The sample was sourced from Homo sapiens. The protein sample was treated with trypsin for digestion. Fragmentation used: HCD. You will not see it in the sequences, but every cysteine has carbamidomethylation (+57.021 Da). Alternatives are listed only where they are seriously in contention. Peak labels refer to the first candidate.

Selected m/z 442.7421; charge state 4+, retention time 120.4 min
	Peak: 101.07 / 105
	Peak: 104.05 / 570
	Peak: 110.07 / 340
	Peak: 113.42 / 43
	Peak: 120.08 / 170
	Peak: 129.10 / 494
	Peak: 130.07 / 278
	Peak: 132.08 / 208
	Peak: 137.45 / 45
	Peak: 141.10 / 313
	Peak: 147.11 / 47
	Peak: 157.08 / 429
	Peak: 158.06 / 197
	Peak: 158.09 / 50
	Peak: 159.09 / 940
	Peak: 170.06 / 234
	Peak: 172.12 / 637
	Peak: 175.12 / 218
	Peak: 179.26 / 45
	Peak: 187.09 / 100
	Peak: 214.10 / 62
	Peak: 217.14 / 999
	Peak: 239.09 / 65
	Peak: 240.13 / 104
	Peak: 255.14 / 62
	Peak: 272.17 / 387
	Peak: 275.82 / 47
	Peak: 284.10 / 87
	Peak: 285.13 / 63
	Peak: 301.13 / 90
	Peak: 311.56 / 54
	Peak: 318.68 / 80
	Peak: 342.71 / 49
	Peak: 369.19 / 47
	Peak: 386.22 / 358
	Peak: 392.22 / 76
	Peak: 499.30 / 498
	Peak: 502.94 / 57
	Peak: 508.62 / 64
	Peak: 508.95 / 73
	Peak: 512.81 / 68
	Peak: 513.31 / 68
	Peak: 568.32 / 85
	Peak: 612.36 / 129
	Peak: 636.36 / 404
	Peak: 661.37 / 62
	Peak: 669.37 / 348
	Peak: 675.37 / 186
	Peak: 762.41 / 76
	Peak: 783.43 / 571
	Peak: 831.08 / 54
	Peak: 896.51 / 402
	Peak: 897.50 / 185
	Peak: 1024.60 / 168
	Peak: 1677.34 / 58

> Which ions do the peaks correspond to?
a2: 217.14
immonium W: 159.09
y6: 783.43
immonium M: 104.05
y4: 499.30
y5: 636.36
y7: 896.51
y2: 272.17
y3: 386.22
y11²⁺: 669.37
immonium H: 110.07
y1: 175.12
immonium F: 120.08
y8: 1024.60
y10²⁺: 612.36
immonium Q: 101.07
internal WN: 301.13
y9-NH3²⁺: 568.32
y5²⁺: 318.68
y6²⁺: 392.22
y12²⁺: 762.41
y8²⁺: 512.81
y8²⁺ isotope: 513.31
y12³⁺: 508.62
internal FH: 285.13
y2-NH3: 255.14
y1-NH3: 158.09
y3-NH3: 369.19

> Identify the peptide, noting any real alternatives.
{"MIWNAQKIFHINPR": "confident, 99%"}